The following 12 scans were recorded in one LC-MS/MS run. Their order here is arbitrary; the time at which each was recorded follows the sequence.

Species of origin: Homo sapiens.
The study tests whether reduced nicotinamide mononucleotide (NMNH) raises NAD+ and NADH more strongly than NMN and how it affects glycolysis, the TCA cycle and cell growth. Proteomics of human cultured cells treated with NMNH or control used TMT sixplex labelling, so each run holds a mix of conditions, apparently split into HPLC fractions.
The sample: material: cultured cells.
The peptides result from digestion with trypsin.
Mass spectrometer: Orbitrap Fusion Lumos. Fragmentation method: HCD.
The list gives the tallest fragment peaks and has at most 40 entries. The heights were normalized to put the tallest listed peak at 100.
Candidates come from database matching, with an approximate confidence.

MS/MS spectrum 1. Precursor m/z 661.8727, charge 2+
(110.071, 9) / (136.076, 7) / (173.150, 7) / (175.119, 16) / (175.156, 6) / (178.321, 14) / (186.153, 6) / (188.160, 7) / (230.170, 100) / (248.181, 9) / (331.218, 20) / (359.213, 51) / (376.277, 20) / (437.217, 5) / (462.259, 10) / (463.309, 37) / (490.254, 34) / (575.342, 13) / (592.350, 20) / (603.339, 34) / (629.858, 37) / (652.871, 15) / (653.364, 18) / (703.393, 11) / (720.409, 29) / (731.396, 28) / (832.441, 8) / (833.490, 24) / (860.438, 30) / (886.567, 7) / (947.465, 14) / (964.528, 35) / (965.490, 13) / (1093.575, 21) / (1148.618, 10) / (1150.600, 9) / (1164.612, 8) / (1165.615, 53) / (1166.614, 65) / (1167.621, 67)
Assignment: [TMT6plex]-EMLQQ[Deamidated]SK[TMT6plex] (prob. 99%)
Matched peaks: cleaved tag (230.170), a1+ (331.218), b1+ (359.213), y1+ (376.277), a2+ (462.259), y2+ (463.309), b2+ (490.254), a3+ (575.342), y3+ (592.350), b3+ (603.339), precursor-H2O++ (652.871), precursor-NH3++ (653.364), y4+ (720.409), b4+ (731.396), a5+ (832.441), y5+ (833.490), b5+ (860.438), b6+ (947.465), y6+ (964.528)
RT (min): 35.7

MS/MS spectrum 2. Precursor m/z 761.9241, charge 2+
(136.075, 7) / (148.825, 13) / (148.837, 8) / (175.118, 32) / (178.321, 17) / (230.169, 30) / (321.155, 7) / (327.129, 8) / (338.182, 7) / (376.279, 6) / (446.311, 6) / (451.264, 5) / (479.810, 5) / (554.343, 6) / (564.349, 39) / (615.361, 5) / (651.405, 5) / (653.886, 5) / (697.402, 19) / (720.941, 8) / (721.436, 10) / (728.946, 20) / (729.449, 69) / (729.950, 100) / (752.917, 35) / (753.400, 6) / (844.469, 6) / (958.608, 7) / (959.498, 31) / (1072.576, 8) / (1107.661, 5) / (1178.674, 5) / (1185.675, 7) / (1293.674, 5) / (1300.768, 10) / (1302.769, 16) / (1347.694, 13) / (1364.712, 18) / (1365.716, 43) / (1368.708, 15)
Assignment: ESQAAK[TMT6plex]DLLYR (prob. 99%)
Matched peaks: immonium Y (136.075), y1+ (175.118), cleaved tag (230.169), y2-NH3+ (321.155), b3-H2O+ (327.129), y2+ (338.182), y3+ (451.264), y7++ (554.343), y4+ (564.349), internal AAK[TMT6plex]D (615.361), y9++ (653.886), y10++ (697.402), precursor-H2O++ (752.917), precursor-NH3++ (753.400), b6+ (844.469), b7+ (959.498), b8+ (1072.576), y7+ (1107.661), b9+ (1185.675)
RT (min): 34.6

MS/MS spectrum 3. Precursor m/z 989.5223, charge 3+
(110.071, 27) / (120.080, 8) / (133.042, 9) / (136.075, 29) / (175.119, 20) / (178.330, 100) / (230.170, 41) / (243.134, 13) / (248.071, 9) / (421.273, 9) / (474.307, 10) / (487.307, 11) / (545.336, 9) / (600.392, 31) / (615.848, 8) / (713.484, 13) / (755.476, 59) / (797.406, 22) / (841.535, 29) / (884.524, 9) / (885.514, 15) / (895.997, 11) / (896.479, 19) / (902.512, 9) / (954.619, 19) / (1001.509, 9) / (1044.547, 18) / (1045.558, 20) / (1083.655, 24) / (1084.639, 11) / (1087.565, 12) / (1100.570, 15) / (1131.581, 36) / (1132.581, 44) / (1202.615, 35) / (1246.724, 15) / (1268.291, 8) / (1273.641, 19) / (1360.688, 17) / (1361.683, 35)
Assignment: LEK[TMT6plex]LQLEYC[Carbamidomethyl]SLSAASC[Carbamidomethyl]EPLASVLR (prob. 99%)
Matched peaks: immonium C(cam) (133.042), immonium Y (136.075), y1+ (175.119), cleaved tag (230.170), b2+ (243.134), internal C[Carbamidomethyl]S (248.071), b5++ (421.273), y4+ (474.307), internal EK[TMT6plex] (487.307), y5+ (545.336), b3+ (600.392), b4+ (713.484), y7+ (755.476), b5+ (841.535), y8+ (884.524), b6+ (954.619), y9+ (1044.547), y9+ isotope (1045.558), b7+ (1083.655), y10+ (1131.581), y10+ isotope (1132.581), y11+ (1202.615), b8+ (1246.724), y12+ (1273.641), y13+ (1360.688)
RT (min): 82.9

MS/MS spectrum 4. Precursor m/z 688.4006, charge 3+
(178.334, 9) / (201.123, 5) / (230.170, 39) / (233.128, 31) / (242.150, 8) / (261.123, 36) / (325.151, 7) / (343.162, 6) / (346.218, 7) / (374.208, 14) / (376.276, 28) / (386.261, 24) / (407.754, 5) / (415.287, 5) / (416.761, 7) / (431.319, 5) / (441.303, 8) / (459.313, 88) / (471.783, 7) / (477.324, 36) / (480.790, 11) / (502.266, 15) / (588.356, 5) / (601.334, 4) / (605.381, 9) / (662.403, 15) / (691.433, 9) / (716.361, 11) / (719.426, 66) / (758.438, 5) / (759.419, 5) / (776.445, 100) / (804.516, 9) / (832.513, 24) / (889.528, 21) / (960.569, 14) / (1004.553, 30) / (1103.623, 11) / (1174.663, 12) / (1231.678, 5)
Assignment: TK[TMT6plex]PYIQVDIGGGQTK[TMT6plex] (prob. 99%)
Matched peaks: cleaved tag (230.170), internal PY-CO (233.128), internal IQ (242.150), internal PY (261.123), internal QVD (343.162), internal PYI (374.208), y1+ (376.276), b5-H2O++ (407.754), b5++ (416.761), a2+ (431.319), b2-H2O+ (441.303), b2+ (459.313), b6-H2O++ (471.783), y2+ (477.324), b6++ (480.790), internal PYIQ (502.266), y3-NH3+ (588.356), internal PYIQV (601.334), y3+ (605.381), y4+ (662.403), a4+ (691.433), internal PYIQVD (716.361), b4+ (719.426), y6-H2O+ (758.438), y6-NH3+ (759.419), y6+ (776.445), a5+ (804.516), b5+ (832.513), y7+ (889.528), b6+ (960.569), y8+ (1004.553), y9+ (1103.623), b8+ (1174.663), y10+ (1231.678)
RT (min): 47.3

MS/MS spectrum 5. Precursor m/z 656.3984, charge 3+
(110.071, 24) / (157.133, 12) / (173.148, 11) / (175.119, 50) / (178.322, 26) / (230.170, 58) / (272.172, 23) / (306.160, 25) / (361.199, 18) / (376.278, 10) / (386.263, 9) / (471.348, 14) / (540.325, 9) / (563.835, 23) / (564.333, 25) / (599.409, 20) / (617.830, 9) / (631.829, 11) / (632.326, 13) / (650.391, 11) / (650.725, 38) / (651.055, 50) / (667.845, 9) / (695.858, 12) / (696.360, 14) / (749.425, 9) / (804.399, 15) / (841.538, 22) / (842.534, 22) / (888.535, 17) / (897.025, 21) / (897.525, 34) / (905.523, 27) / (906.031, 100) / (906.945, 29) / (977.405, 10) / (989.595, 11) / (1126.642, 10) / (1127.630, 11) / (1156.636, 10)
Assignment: LK[TMT6plex]QIEHTLNEK[TMT6plex]R (prob. 99%)
Matched peaks: immonium H (110.071), y1+ (175.119), cleaved tag (230.170), b2+ (471.348), b7++ (540.325), y7++ (563.835), y7++ isotope (564.333), b3+ (599.409), precursor-H2O+++ (650.391), precursor-NH3+++ (650.725), precursor-NH3+++ isotope (651.055), b5+ (841.538), b5+ isotope (842.534), y5+ (888.535), b11++ (897.025), b11++ isotope (897.525), y6+ (989.595), y7+ (1126.642)
RT (min): 26.9

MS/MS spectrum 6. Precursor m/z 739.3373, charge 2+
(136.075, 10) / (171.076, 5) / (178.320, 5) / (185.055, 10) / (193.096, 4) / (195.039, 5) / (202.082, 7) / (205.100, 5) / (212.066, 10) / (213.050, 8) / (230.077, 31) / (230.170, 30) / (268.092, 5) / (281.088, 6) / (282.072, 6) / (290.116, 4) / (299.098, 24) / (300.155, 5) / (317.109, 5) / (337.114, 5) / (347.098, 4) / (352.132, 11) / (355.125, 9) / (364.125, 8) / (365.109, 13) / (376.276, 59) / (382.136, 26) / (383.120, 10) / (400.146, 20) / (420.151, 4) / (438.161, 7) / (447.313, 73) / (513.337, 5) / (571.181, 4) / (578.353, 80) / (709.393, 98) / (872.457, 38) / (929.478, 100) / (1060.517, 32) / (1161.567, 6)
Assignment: DNSTMGYMMAK[TMT6plex] (prob. 99%)
Matched peaks: immonium Y (136.075), a2+ (202.082), b2-H2O+ (212.066), b2-NH3+ (213.050), b2+ (230.077), cleaved tag (230.170), internal TMG (290.116), b3-H2O+ (299.098), b3+ (317.109), internal MGY (352.132), y1+ (376.276), b4-H2O+ (400.146), y2+ (447.313), y3+ (578.353), y4+ (709.393), y5+ (872.457), y6+ (929.478), y7+ (1060.517), y8+ (1161.567)
RT (min): 51.2

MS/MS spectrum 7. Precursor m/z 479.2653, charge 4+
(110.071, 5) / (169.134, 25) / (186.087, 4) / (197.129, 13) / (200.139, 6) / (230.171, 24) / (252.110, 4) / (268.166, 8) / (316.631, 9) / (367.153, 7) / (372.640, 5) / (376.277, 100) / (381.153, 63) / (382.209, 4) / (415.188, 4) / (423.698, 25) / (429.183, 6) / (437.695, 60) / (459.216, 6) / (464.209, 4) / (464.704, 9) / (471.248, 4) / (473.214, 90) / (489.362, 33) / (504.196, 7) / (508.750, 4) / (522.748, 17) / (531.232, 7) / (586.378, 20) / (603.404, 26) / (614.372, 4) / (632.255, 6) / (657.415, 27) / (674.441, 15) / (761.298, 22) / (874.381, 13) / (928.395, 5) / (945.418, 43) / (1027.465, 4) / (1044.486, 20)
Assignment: NHDHQEIAVPVANLK[TMT6plex] (prob. 99%)
Matched peaks: immonium H (110.071), internal VP-CO (169.134), internal AN (186.087), internal VP (197.129), cleaved tag (230.171), b2+ (252.110), internal AVP (268.166), b5++ (316.631), b6-NH3++ (372.640), y1+ (376.277), b6++ (381.153), internal PVAN (382.209), b7-NH3++ (429.183), b7++ (437.695), b8-H2O++ (464.209), b8-NH3++ (464.704), b8++ (473.214), y2+ (489.362), b4+ (504.196), b9++ (522.748), y3-NH3+ (586.378), y3+ (603.404), b5+ (632.255), y4-NH3+ (657.415), y4+ (674.441), b6+ (761.298), b7+ (874.381), b8-NH3+ (928.395), b8+ (945.418), b9-NH3+ (1027.465), b9+ (1044.486)
RT (min): 38.2

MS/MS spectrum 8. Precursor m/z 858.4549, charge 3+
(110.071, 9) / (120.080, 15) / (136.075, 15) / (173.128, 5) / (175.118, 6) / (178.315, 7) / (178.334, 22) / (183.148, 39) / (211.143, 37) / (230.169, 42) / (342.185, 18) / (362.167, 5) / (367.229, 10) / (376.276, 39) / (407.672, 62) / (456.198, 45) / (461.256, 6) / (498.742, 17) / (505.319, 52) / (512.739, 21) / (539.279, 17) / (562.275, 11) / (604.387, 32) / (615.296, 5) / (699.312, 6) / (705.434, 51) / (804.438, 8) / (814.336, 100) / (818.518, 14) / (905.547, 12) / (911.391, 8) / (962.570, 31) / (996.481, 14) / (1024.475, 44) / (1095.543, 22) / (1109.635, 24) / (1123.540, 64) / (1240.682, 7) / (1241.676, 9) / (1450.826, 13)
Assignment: [TMT6plex]-HGDC[Carbamidomethyl]DPLVPLMFGSLTVEK[TMT6plex] (prob. 99%)
Matched peaks: immonium H (110.071), immonium F (120.080), internal PL-CO (183.148), internal PL (211.143), cleaved tag (230.169), internal PLM (342.185), b1+ (367.229), y1+ (376.276), b5++ (407.672), b6++ (456.198), y2+ (505.319), b7++ (512.739), b3+ (539.279), b8++ (562.275), y3+ (604.387), b4+ (699.312), y4+ (705.434), b5+ (814.336), y5+ (818.518), y6+ (905.547), b6+ (911.391), y7+ (962.570), a7+ (996.481), b7+ (1024.475), a8+ (1095.543), y8+ (1109.635), b8+ (1123.540), y9+ (1240.682), y9+ isotope (1241.676), y11+ (1450.826)
RT (min): 88.4

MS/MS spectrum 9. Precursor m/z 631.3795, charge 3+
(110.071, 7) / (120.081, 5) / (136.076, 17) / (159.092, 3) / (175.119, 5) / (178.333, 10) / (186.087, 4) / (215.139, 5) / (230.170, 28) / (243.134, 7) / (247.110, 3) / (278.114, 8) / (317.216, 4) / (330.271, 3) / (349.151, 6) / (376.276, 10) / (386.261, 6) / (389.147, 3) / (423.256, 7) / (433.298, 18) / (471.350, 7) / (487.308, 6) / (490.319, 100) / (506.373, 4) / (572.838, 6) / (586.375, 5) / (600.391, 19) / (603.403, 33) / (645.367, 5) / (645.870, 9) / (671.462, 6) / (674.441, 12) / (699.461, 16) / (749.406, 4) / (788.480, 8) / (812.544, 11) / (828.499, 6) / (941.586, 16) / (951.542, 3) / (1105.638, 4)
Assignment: LK[TMT6plex]EVLEYNAIGGK[TMT6plex] (prob. 99%)
Matched peaks: immonium Y (136.076), internal NA (186.087), internal LE-CO (215.139), cleaved tag (230.170), internal LE (243.134), internal YN (278.114), internal YNA (349.151), y1+ (376.276), y2+ (433.298), b2+ (471.350), internal K[TMT6plex]E (487.308), y3+ (490.319), y4-NH3+ (586.375), b3+ (600.391), y4+ (603.403), b9++ (645.367), a4+ (671.462), y5+ (674.441), b4+ (699.461), y6+ (788.480), b5+ (812.544), b6+ (941.586), y7+ (951.542)
RT (min): 51.8

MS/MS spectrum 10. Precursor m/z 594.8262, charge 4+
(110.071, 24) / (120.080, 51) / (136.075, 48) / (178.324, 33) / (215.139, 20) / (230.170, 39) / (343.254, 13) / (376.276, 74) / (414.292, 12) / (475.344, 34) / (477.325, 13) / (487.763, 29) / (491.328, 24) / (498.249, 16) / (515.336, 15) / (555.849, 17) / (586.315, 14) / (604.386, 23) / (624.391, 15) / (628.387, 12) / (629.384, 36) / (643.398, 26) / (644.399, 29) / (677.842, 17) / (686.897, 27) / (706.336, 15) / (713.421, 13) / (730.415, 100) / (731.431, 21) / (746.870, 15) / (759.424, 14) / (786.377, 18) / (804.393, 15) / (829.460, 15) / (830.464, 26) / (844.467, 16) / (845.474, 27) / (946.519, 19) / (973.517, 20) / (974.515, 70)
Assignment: TPGFSVQSISDFEK[TMT6plex]FTK[TMT6plex] (prob. 99%)
Matched peaks: immonium F (120.080), cleaved tag (230.170), y1+ (376.276), y2+ (477.325), y4++ (491.328), y5++ (555.849), y3+ (624.391), y6++ (629.384), y7++ (686.897), y8++ (730.415), b8-H2O+ (786.377), b8+ (804.393), y10++ (830.464)
RT (min): 75.6

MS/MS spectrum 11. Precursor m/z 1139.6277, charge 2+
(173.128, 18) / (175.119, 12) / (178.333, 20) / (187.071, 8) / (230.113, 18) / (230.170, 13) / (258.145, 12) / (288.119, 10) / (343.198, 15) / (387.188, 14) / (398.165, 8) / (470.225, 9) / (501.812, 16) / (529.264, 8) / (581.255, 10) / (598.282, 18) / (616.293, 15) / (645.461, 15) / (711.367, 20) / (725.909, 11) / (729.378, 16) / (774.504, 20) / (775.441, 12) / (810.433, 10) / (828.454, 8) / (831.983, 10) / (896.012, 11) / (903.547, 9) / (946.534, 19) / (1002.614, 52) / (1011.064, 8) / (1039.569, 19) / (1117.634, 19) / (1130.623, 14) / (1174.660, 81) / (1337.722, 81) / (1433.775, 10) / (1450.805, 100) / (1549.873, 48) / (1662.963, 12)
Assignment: SLGETQLVLYGDVEELK[TMT6plex]R (prob. 99%)
Matched peaks: a2+ (173.128), y1+ (175.119), internal GE (187.071), internal TQ (230.113), cleaved tag (230.170), b3+ (258.145), internal GET (288.119), internal TQL (343.198), b4+ (387.188), b5-H2O+ (470.225), b6-H2O+ (598.282), b6+ (616.293), y3+ (645.461), b7-H2O+ (711.367), y10++ (725.909), b7+ (729.378), y4+ (774.504), y11++ (775.441), b8-H2O+ (810.433), b8+ (828.454), y12++ (831.983), y13++ (896.012), y5+ (903.547), y14++ (946.534), y6+ (1002.614), y15++ (1011.064), y16++ (1039.569), y7+ (1117.634), precursor-H2O++ (1130.623), y8+ (1174.660), y9+ (1337.722), y10-NH3+ (1433.775), y10+ (1450.805), y11+ (1549.873), y12+ (1662.963)
RT (min): 72.1

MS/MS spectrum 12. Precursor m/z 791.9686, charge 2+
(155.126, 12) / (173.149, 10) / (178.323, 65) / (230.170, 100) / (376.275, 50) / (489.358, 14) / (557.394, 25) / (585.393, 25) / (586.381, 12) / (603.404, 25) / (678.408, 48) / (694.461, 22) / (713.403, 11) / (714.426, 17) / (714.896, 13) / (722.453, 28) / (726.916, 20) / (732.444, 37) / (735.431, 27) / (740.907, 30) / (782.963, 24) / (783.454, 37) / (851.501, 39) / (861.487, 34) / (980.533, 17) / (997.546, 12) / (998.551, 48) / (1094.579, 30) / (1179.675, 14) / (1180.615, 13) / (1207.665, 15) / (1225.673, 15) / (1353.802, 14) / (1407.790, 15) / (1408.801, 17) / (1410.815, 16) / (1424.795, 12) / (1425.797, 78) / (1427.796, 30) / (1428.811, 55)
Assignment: LNK[TMT6plex]HEENLK[TMT6plex] (prob. 99%)
Matched peaks: cleaved tag (230.170), y1+ (376.275), y2+ (489.358), a3+ (557.394), b3+ (585.393), y3-NH3+ (586.381), y3+ (603.404), y7++ (678.408), a4+ (694.461), y4-H2O+ (714.426), b4+ (722.453), y8-NH3++ (726.916), y4+ (732.444), y8++ (735.431), precursor-H2O++ (782.963), precursor-NH3++ (783.454), b5+ (851.501), y5+ (861.487), b6+ (980.533), y6+ (998.551), b7+ (1094.579), a8+ (1179.675), b8+ (1207.665)
RT (min): 23.3